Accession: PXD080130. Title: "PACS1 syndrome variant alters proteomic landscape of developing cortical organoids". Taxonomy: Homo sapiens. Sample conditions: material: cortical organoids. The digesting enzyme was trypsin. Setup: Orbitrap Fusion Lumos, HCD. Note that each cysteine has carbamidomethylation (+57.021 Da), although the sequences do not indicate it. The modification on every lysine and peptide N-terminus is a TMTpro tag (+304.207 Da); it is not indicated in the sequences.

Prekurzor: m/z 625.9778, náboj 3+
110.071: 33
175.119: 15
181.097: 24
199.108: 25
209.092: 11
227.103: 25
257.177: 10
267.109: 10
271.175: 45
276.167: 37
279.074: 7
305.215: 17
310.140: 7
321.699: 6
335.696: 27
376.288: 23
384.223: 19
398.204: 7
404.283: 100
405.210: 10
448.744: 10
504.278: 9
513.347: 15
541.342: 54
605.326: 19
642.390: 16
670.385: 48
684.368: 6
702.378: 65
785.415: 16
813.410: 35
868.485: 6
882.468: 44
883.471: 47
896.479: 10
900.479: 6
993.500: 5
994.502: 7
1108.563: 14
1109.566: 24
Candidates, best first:
- VHEPEPT(ph)PTVETR [99%]
Modifications: phosphorylation on T7
Theoretical neutral mass: 1874.9100 Da
Share of listed intensity explained: 88%
Bond coverage: 11 of 12
Protein match: Monocarboxylate transporter 8 (SLC16A2, P36021)
Protein positions: 74-86
Organism: Homo sapiens
Neutral mass: 1874.912 Da
Ion assignments: 175.12 (y1), 276.17 (y2), 405.21 (y3), 504.28 (y4), 605.33 (y5), 702.38 (y6), 404.28 (b1), 541.34 (b2), 271.18 (b2^2), 670.39 (b3), 335.70 (b3^2), 384.22 (b4^2), 896.48 (b5), 448.74 (b5^2), 684.37 (y6-H2O), 785.42 (y7-H3PO4), 882.47 (y8-H3PO4), 1108.56 (y10-H3PO4), 376.29 (a1), 513.35 (a2), 642.39 (a3), 868.49 (a5), 181.10 (internal PT-H2O), 199.11 (internal PT), 209.09 (internal EP-H2O), 227.10 (internal EP), 267.11 (internal HE), 279.07 (internal PT(ph)), 110.07 (imm H), 305.22 (whole tag), 883.47 (y8-H3PO4 isotope)